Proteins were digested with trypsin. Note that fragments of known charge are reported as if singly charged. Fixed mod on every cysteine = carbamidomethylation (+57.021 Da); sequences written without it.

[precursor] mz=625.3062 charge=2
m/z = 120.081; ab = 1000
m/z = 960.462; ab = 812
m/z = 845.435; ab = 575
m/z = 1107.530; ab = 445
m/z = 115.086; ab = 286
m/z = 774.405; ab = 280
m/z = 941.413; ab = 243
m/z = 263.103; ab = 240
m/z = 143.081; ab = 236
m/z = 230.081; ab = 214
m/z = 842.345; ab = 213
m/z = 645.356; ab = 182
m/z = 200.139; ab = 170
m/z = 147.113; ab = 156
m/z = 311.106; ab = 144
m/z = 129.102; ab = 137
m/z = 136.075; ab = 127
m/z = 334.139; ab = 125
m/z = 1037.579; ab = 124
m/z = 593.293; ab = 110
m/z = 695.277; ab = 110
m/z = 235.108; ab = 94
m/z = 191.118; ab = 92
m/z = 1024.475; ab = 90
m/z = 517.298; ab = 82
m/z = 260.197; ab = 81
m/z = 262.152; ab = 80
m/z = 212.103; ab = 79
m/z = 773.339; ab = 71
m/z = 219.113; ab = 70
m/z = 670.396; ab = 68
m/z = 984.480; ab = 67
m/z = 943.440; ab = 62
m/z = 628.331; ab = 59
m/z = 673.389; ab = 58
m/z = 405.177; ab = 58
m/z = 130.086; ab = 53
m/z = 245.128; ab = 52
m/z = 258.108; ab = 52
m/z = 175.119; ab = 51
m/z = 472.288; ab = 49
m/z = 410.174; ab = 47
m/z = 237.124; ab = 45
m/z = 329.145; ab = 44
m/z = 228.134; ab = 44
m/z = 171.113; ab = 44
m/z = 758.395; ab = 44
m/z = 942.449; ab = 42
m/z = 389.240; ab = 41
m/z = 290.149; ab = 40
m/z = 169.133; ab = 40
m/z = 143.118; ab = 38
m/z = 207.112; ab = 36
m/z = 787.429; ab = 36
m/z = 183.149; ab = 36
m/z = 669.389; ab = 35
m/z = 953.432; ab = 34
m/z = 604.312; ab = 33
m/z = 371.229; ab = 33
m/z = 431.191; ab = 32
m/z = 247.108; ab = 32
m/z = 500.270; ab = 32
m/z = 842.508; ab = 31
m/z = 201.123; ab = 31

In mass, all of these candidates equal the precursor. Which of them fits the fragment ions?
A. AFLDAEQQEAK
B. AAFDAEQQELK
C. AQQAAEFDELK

Option B. Matches among the b and y ions: 2 for A, 12 for B and 3 for C.

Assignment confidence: very high, 99%
Peak assignments:
y1	147.113
y2	260.197
y3	389.240
y4	517.298
y5	645.356
y6	774.405
y7	845.435
y8	960.462
y9	1107.530
b2	143.081
b3	290.149
b4	405.177
y1-H2O	129.102
y1-NH3	130.086
y3-H2O	371.229
y4-NH3	500.270
y5-NH3	628.331
y8-H2O	942.449
y8-NH3	943.440
a2	115.086
a3	262.152
internal AF-CO	191.118
internal AF	219.113
internal FD-CO	235.108
internal EQ	258.108
internal FD	263.103
internal AEQ	329.145
internal AFD	334.139
imm F	120.081